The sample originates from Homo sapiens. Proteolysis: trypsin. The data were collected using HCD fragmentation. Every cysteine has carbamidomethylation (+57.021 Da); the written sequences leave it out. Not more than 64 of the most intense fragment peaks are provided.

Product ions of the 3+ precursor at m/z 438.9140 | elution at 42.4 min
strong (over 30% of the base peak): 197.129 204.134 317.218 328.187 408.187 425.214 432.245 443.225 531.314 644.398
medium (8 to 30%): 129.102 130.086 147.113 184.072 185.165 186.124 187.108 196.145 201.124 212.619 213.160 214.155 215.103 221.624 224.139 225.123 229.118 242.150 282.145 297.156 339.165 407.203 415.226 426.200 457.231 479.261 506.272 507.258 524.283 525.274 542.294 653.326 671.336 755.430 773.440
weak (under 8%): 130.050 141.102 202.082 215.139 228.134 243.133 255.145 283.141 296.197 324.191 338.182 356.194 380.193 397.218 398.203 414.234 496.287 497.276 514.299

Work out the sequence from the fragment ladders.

Precursor at m/z 438.9140 and 3+, hence neutral mass 1313.720 Da.

y series, read from the C-terminus, starting from water plus a proton (19.018):
y1 147.113: +128.095 = K
y2 204.134: +57.021 = G
y3 317.218: +113.084 = L/I
y4 432.245: +115.027 = D
y5 531.314: +99.069 = V
y6 644.398: +113.084 = L/I
y7 773.440: +129.042 = E
Subtract the last y ion from the whole peptide (MH+): 541.29 = a stretch of undetermined residues

Beginning at a proton (1.007), read the b ions from the N-terminus:
b2 242.150: +241.143 = maybe L/I + Q; order not shown
b 356.194: +114.044 = tentatively N, or G + G
b 443.225: +87.031 = S
b 542.294: +99.069 = V
b 671.336: +129.042 = E

Putting the steps together: [gap 241.143][gap 114.044]SVELVDLGK. This is not a full sequence. Mass does not tell L from I, so L stands for either.

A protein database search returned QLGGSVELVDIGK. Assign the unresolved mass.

QL weighs 241.143, for the gap of 241.143.
GG weighs 114.043, for the gap of 114.044.
The whole peptide comes to 1313.719 Da, against 1313.720 measured.

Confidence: 99%
Annotated peaks: 129.10: y1-H2O, 130.09: y1-NH3, 147.11: y1, 184.07: GGS-H2O internal, 185.17: LV-CO internal, 186.12: y2-H2O, 187.11: y2-NH3, 201.12: VE-CO internal, 202.08: GGS internal, 204.13: y2, 213.16: LV internal, 214.16: a2, 215.10: VD internal, 215.14: EL-CO internal, 224.14: b2-H2O, 225.12: b2-NH3, 228.13: LGG internal, 229.12: VE internal, 242.15: b2, 243.13: EL internal, 282.15: b3-NH3, 317.22: y3, 328.19: LVD internal, 338.18: b4-H2O, 339.17: b4-NH3, 356.19: b4, 414.23: y4-H2O, 425.21: b5-H2O, 426.20: b5-NH3, 432.25: y4, 443.23: b5, 457.23: ELVD internal, 514.30: a6, 524.28: b6-H2O, 531.31: y5, 542.29: b6, 644.40: y6, 653.33: b7-H2O, 671.34: b7, 755.43: y7-H2O, 773.44: y7